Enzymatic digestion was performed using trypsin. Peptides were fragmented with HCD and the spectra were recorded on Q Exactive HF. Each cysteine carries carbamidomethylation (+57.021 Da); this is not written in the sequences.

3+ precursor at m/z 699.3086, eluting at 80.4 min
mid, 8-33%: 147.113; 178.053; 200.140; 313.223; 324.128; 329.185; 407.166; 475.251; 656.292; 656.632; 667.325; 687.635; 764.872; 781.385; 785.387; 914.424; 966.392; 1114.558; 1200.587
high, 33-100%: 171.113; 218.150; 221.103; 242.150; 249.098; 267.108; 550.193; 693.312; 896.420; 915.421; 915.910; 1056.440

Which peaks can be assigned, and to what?
249.098 b2-H2O
267.108 b2
915.421 y16^2
896.420 y7-H2O
218.150 y2
550.193 b5-H2O
693.312 p-H2O^3
147.113 y1
914.424 y7
785.387 y6
475.251 y4
324.128 b3
329.185 y3-NH3
1200.587 y10
764.872 y13^2
966.392 b17-H2O^2
200.140 y2-H2O

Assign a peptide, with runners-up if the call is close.
EHGEDAQESAKEYFEQAK
Match confidence: 99%

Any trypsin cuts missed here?
1 (after K11).

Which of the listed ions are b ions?
b2 and b3.